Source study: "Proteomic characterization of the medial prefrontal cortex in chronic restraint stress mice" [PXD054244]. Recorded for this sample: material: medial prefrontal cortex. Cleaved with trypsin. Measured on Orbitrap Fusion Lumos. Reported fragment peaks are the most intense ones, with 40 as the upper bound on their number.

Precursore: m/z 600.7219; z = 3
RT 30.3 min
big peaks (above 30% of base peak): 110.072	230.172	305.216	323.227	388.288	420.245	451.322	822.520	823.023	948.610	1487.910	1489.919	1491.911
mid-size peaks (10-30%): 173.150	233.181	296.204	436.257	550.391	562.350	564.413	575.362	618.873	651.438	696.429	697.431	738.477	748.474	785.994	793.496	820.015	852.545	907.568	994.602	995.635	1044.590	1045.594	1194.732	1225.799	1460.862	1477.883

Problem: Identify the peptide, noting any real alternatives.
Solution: [+304.2071]-DK[+304.2071]PLSSIK[+304.2071], probability 0.99

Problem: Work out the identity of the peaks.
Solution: 451.322 y1 | 305.216 cleaved tag | 420.245 b1 | 948.610 y6 | 738.477 y4 | 651.438 y3 | 564.413 y2 | 618.873 b6^2 | 852.545 b2 | 575.362 b5^2

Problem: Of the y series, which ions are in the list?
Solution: y1, y2, y3, y4 and y6.